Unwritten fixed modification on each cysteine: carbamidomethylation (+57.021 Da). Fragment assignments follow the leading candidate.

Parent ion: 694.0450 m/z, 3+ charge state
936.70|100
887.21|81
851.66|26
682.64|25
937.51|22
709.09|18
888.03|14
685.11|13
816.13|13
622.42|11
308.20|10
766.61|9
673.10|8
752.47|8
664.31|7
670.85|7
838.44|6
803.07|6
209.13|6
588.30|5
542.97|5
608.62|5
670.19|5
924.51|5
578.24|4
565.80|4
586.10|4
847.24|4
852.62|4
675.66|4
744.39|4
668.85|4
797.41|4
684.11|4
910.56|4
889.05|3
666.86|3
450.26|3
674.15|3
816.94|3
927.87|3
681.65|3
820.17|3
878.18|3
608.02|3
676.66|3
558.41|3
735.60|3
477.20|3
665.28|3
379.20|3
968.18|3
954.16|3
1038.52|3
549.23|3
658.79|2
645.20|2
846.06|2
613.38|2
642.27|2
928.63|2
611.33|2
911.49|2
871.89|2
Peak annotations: b2 (209.13); b3 (308.20); b4 (379.20); b5 (450.26); b6 (549.23); y9++ (588.30); y4 (611.33); b7 (664.31); b7 M+1 (665.28); y11++ (673.10); y12++ (709.09); y13++ (766.61); y6 (797.41); y14++ (816.13); y15++ (851.66); y16++ (887.21); y7 (910.56); y7 M+1 (911.49); y17++ (936.70); y8 (1038.52)
ID: AHVAAVDAGIHQLVSHWLR
Match confidence: high, 99%
Elemental formula: C94H146N30O24
Calculated mass: 2079.1126 Da
Precursor error: +0.3 ppm
Intensity explained: 57%
Backbone bonds with an ion: 12 of 18
Species: Ceratopteris richardii

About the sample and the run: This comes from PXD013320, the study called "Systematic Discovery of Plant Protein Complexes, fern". Origin (species): Ceratopteris richardii. Peptides were produced with trypsin as the protease. Acquisition was done on Orbitrap Fusion. Fragments were measured at unit resolution, so match them within 0.5 m/z.